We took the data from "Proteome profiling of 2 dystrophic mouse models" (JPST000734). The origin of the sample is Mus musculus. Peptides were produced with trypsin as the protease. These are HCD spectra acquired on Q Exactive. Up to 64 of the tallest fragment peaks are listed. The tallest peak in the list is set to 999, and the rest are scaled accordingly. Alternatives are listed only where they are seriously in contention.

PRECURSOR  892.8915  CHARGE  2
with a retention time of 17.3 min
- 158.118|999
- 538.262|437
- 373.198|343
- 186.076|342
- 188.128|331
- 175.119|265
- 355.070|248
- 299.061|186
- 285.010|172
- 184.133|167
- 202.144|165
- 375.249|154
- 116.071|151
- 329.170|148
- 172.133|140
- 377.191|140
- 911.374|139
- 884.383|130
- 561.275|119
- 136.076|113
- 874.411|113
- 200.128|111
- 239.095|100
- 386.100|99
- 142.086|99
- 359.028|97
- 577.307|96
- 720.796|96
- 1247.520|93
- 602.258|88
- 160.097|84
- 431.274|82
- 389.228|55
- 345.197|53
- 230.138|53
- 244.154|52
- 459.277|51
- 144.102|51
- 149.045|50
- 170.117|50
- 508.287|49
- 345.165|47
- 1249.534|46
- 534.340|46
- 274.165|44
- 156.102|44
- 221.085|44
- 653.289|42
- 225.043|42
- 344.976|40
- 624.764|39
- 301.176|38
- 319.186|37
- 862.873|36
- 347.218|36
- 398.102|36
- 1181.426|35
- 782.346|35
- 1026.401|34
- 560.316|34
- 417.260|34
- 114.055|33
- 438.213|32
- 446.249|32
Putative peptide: [+229.1629]-DREEDEEDAYER
Estimated probability: 99%
Modifications: a TMT 6/10/11-plex tag on the N-terminus | Elemental formula: C69[13C]4H110N19[15N]O32 | Calculated monoisotopic mass: 1783.7700 Da | Explained intensity: 20% | Protein match: RNA-binding protein 25 (Rbm25, B2RY56) | Organism: Mus musculus | Precursor neutral mass: 1783.768 Da
Assignments:
| m/z | ion |
|---|---|
| 136.076 | immonium Y |
| 175.119 | y1 |
| 345.197 | b1 |
| 538.262 | y4 |
| 653.289 | y5 |
| 720.796 | y11^2 |
| 874.411 | b5 |
| 884.383 | prec-NH3^2 |
| 911.374 | y7 |
| 1026.401 | y8 |
| 1247.520 | b8 |